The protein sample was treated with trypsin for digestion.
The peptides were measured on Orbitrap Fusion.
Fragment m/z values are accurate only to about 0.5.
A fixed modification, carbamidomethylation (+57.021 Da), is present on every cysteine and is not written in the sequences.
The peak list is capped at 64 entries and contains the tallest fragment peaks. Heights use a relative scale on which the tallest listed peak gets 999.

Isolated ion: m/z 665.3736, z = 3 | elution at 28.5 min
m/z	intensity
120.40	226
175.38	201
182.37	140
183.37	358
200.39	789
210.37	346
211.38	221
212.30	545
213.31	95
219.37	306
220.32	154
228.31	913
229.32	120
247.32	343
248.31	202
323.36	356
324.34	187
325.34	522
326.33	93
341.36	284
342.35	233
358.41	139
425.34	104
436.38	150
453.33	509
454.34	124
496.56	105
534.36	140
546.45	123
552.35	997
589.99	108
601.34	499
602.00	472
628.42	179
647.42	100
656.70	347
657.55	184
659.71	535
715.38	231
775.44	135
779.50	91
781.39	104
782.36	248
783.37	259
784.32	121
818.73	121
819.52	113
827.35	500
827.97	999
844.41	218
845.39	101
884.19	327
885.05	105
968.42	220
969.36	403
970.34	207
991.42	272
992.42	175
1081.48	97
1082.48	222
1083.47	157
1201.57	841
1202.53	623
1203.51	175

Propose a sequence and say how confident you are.
QVIPNLQPLFESPKLDR
Probability correct: 99%
Other candidates: nothing close

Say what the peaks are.
175.38 y1; 228.31 b2; 341.36 b3; 358.41 y6^2; 496.56 y8^2; 534.36 b5-18; 552.35 b5; 589.99 y15^3; 601.34 y10^2; 628.42 y5; 647.42 b6-18; 659.71 prec-18^3; 715.38 y6; 775.44 b7-18; 827.35 y14^2; 844.41 y7; 845.39 y7 iso1; 884.19 y15^2; 991.42 y8; 992.42 y8 iso1; 1201.57 y10; 1202.53 y10 iso1